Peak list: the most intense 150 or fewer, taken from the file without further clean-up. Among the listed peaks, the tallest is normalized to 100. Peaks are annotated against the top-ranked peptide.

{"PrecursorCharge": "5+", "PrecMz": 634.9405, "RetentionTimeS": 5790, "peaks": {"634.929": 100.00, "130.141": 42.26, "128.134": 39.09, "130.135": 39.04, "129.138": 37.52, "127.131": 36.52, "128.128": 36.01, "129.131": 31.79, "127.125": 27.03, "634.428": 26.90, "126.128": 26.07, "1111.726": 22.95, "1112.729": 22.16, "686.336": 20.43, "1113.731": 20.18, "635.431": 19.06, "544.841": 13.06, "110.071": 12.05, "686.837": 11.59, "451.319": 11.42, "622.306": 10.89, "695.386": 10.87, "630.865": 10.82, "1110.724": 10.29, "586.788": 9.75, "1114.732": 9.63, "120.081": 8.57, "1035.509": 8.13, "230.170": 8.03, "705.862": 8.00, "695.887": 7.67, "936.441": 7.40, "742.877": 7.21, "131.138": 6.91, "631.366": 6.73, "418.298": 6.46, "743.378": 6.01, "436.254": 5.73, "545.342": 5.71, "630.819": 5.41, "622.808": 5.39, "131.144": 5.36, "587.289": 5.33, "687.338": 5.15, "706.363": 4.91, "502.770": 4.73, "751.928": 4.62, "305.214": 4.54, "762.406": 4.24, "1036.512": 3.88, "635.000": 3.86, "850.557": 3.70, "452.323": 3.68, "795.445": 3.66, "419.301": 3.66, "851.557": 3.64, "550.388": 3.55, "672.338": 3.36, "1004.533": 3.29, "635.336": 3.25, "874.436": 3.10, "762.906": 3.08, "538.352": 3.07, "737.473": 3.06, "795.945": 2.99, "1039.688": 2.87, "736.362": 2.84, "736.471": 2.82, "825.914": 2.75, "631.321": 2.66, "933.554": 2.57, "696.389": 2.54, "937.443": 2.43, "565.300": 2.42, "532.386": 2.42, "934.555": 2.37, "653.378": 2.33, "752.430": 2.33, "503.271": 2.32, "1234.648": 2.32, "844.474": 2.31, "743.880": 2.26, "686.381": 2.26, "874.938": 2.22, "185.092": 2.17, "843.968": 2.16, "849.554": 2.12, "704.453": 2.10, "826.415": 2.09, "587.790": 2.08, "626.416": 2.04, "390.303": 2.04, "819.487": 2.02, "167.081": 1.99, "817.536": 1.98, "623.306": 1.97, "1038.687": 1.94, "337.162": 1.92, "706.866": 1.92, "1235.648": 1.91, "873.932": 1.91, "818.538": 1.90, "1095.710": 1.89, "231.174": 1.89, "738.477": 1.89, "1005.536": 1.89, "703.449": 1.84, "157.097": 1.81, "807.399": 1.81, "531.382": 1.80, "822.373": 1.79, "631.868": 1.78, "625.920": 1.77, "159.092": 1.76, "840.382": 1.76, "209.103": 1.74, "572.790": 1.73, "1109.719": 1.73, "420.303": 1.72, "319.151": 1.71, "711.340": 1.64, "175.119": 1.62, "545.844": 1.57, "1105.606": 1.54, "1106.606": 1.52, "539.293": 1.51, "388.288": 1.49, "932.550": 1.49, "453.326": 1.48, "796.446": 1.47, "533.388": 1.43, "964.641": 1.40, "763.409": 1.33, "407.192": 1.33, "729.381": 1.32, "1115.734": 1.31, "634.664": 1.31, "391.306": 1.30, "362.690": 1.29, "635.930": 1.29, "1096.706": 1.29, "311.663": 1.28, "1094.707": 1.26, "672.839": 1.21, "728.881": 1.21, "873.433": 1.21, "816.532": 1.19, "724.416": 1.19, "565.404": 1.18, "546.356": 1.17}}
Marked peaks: 451.319 [y1]; 550.388 [y2]; 819.487 [y5]; 544.841 [y7^2+]; 630.865 [y9^2+]; 695.386 [y10^2+]; 751.928 [y11^2+]; 795.445 [y12^2+]; 843.968 [y13^2+]; 436.254 [b1]; 565.300 [b2]; 736.362 [b5]; 807.399 [b6]; 936.441 [b7]; 1035.509 [b8]; 586.788 [b9^2+]; 622.306 [b10^2+]; 686.336 [b11^2+]; 742.877 [b12^2+]; 874.436 [b23^3+]; 686.381 [y10-H2O^2+]; 825.914 [b14-H2O^2+]; 157.097 [int PS-CO]; 167.081 [int PS-H2O]; 185.092 [int PS]; 209.103 [int HA]; 337.162 [int HAQ]; 110.071 [imm. H]; 305.214 [intact tag]; 126.128 [reporter ion]; 127.125 [reporter ion]; 127.131 [reporter ion]; 128.128 [reporter ion]; 128.134 [reporter ion]; 129.131 [reporter ion]; 129.138 [reporter ion]; 130.135 [reporter ion]; 130.141 [reporter ion]; 131.138 [reporter ion]; 131.144 [reporter ion]; 452.323 [y1 13C]; 453.326 [y1 13C2]; 545.342 [y7^2+ 13C]; 545.844 [y7^2+ 13C2]; 587.289 [b9^2+ 13C]; 587.790 [b9^2+ 13C2]; 622.808 [b10^2+ 13C]; 623.306 [b10^2+ 13C2]; 631.366 [y9^2+ 13C]; 631.868 [y9^2+ 13C2]; 686.837 [b11^2+ 13C]; 687.338 [b11^2+ 13C2]; 695.887 [y10^2+ 13C]; 696.389 [y10^2+ 13C2]; 743.378 [b12^2+ 13C]; 743.880 [b12^2+ 13C2]; 752.430 [y11^2+ 13C]; 795.945 [y12^2+ 13C]; 796.446 [y12^2+ 13C2]; 826.415 [b14-H2O^2+ 13C]; 844.474 [y13^2+ 13C]; 937.443 [b7 13C]; 1036.512 [b8 13C]
Suggested sequence: (+304.21)-MEGGGAEVHAQLPSLEGDLRGPDVK(+304.21) (prob. 99%)
PTMs: a TMTpro tag on the N-terminus and a TMTpro tag on K25
Molecular formula: C124[13C]14H226N34[15N]4O44S
Calculated monoisotopic mass: 3169.6687 Da
Error: -0.8 ppm
Share of listed intensity explained: 58%
Bond coverage: 18 of 24
Protein match: Neuroblast differentiation-associated protein AHNAK (AHNAK, Q09666)
Position in protein: 5248-5272
Measured neutral mass: 3169.666 Da
Order not fixed by the main ion series: G17-D18, L19-R20, G21-D23

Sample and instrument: Material from Homo sapiens was analysed. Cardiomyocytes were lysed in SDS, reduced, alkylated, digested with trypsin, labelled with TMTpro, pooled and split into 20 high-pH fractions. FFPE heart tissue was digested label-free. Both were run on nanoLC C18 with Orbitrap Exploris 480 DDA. Proteins were proteolysed with trypsin. The spectra come from Orbitrap Exploris 480, and fragmentation was by HCD.